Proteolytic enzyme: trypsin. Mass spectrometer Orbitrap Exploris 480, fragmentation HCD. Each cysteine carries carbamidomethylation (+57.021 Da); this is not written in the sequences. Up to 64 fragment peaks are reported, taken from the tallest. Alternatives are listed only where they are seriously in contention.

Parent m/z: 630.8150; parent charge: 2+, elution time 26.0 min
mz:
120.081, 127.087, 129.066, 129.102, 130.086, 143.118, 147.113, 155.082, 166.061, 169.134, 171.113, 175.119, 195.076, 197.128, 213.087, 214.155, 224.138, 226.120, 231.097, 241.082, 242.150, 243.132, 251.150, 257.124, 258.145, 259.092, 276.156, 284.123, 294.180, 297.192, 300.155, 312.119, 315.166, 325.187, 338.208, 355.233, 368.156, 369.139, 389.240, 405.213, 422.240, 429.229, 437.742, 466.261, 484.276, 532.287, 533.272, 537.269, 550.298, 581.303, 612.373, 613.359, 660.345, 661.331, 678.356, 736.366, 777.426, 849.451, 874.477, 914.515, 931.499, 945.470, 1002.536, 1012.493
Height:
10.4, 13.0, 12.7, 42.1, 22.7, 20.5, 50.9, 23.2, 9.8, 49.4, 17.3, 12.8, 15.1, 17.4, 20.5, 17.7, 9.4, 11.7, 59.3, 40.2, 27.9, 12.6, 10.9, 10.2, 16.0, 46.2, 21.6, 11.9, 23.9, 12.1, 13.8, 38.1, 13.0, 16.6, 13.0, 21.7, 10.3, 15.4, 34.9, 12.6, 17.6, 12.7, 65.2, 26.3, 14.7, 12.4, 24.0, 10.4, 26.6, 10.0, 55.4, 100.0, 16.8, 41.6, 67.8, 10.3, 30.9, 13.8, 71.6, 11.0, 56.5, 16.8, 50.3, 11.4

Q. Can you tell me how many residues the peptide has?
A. 11 residues long.

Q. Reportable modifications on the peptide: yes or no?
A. Modifications to report: none.

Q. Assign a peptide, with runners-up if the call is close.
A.
- EEAGPVQQQFK (prob. 99%)

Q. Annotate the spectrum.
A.
y7	874.477
y5	678.356
y7 2+	437.742
a2	231.097
y8	931.499
y1	147.113
y9	1002.536
int. PV-CO	169.134
b2	259.092
y1-H2O	129.102
y5-NH3	661.331
b2-H2O	241.082
b3-H2O	312.119
y6	777.426
y4	550.298
y4-NH3	533.272
y2	294.180
int. GP	155.082
y1-NH3	130.086
y3	422.240
int. PV	197.128
int. PVQ	325.187
b4-H2O	369.139
int. GP-CO	127.087
int. AG	129.066
y7-NH3 2+	429.229
y3-NH3	405.213
y4-H2O	532.287
int. AGP	226.120
imm. F	120.081
int. QQ	257.124
int. PVQQQ	581.303

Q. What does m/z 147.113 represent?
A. mz=147.113; ion=y1; description=the last residue (K), charge 1+